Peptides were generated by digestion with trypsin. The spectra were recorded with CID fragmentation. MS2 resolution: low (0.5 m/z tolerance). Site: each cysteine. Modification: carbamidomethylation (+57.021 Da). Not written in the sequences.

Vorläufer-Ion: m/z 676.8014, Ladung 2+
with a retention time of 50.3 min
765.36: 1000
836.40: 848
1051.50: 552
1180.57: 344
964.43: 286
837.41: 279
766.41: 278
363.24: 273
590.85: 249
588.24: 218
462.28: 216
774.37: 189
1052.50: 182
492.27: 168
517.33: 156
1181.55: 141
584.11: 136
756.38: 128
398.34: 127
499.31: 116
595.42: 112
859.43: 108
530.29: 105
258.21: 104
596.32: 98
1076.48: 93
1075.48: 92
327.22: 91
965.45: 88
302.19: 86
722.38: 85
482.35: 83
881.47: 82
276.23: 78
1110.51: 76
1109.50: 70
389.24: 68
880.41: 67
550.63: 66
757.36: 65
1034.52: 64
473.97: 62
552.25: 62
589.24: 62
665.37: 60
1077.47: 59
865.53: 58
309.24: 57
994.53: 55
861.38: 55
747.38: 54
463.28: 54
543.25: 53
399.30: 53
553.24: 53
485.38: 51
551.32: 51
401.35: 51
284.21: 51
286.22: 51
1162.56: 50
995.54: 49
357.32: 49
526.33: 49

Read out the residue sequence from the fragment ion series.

Neutral precursor mass: 1351.588 Da, from m/z 676.8014 at charge 2+.

Here is the y series, read from the C-terminus and starting from water plus a proton (19.018):
y2 276.23: +257.21 = a gap that could be A + W, or C(+57.02) + P, or E + K/Q, or R + T
y3 363.24: +87.01 = S
y4 492.27: +129.03 = E
y6 765.36: +273.09 = a gap that could be C(+57.02) + L/I, or S + W
y7 836.40: +71.04 = A
y8 964.43: +128.03 = K/Q
y9 1051.50: +87.07 = S
y10 1180.57: +129.07 = E
How far from the last y ion to MH+? 172.03 = a gap that could be A + T, or D + G

Start at 1.007 (a proton) and follow the b series from the N-terminus:
b? 302.19: +301.18 = a gap that could be D + W
b? 389.24: +87.05 = S
b? 517.33: +128.09 = K/Q
b? 588.24: +70.91 = A
b? 774.37: +186.13 = W
b? 861.38: +87.01 = S
b? 1077.47: +216.09 = a gap that could be D + T, or E + S
MH+ - H2O - last b ion: 257.11 = a gap that could be A + W, or C(+57.02) + P, or E + K/Q, or R + T

These singly charged ions give only part of the sequence: [gap 172.03]ES(K/Q)AWSES[gap 257.21].

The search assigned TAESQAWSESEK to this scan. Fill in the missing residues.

TA accounts for the 172.03 gap (calc. 172.085).
EK accounts for the 257.21 gap (calc. 257.138).
Whole peptide: calculated 1351.589 Da, measured 1351.588.

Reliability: 99%
Peak annotations:
276.23: y2
363.24: y3
492.27: y4
765.36: y6
836.40: y7
964.43: y8
1051.50: y9
526.33: y9++
1180.57: y10
590.85: y10++
302.19: b3
389.24: b4
517.33: b5
588.24: b6
774.37: b7
861.38: b8
1077.47: b10
258.21: y2-H2O
747.38: y6-H2O
1034.52: y9-NH3
1162.56: y10-H2O
284.21: b3-H2O
499.31: b5-H2O
756.38: b7-H2O
589.24: b6 iso1
766.41: y6 iso1
837.41: y7 iso1
965.45: y8 iso1
1052.50: y9 iso1
1181.55: y10 iso1